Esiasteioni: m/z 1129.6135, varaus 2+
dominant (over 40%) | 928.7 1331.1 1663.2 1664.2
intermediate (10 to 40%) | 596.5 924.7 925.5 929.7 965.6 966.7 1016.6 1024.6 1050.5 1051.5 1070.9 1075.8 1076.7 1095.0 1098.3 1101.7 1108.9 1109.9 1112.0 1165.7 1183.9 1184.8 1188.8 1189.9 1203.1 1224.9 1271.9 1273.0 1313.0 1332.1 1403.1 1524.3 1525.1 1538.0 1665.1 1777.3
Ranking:
  TGPVQIPYTLLFPSSGPGLTGR (90%)
Calculated monoisotopic mass: 2257.2107 Da
Matched intensity: 59%
Bonds covered: 4 of 21
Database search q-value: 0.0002
Neutral mass: 2257.212 Da
Residues whose order the peaks leave open: T1-I6, P7-L10, P13-R22
Annotated peaks: {"928.7": "y10+", "1075.8": "y11+", "1188.8": "y12+", "1663.2": "y16+", "596.5": "b6+", "1070.9": "b10+", "1183.9": "b11+", "1331.1": "b12+", "929.7": "y10+ iso1", "1076.7": "y11+ iso1", "1184.8": "b11+ iso1", "1189.9": "y12+ iso1", "1332.1": "b12+ iso1", "1664.2": "y16+ iso1"}

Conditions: The analysed material came from Selaginella moellendorffii. Conditions of this sample: run type: fraction series; material: green tissue; extract: native protein extract, size exclusion chromatography; fraction: SEC fraction 05. For digestion, trypsin was used. Measurements were performed with Orbitrap Fusion Lumos as the instrument. Fragments were measured at unit resolution, so match them within 0.5 m/z.